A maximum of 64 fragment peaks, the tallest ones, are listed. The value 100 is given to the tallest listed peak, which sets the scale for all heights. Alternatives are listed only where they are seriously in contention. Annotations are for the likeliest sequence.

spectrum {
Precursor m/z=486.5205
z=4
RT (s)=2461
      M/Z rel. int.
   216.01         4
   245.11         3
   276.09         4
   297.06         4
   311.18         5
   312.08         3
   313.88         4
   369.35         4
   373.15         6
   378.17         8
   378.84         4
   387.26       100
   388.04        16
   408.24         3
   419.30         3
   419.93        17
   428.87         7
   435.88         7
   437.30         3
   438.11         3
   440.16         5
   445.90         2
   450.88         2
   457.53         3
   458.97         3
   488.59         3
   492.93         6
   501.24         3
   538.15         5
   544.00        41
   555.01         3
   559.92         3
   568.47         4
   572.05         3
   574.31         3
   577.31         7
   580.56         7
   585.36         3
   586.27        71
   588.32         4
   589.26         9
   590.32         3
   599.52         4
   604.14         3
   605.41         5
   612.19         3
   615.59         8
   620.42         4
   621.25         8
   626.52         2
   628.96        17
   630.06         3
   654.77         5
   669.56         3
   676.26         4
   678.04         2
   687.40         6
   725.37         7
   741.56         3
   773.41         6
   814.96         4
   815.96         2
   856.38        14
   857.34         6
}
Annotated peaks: {"b11^2+ or y16^3+": 586.27, "y15^3+": 544.00, "y12^2+": 628.96, "y12^3+": 419.93, "y5": 589.26, "y17^3+": 615.59, "y7": 773.41, "b6": 687.40, "y6": 676.26, "y2": 276.09, "y5 isotope": 590.32}
Match: VSKPFKPAVTDPSNAKKE (confidence 99%)
Molecular formula: C87H143N23O27 | Theoretical neutral mass: 1942.0524 Da | Error: +0.3 ppm | Share of listed intensity explained: 36% | Protein match: HMG box-containing protein C28F2.11 (SPBC28F2.11, Q9USU7) | Precursor neutral mass: 1942.053 Da | Residues the ladder does not order: S2-K3, P4-K6, P7-D11, N14-K16, K17-E18

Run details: Species sampled: Schizosaccharomyces pombe OY26. Proteins were subjected to digestion with Glu-C. Acquired on LTQ Orbitrap Elite with CID. Low-resolution MS/MS; allow 0.5 m/z on fragment masses.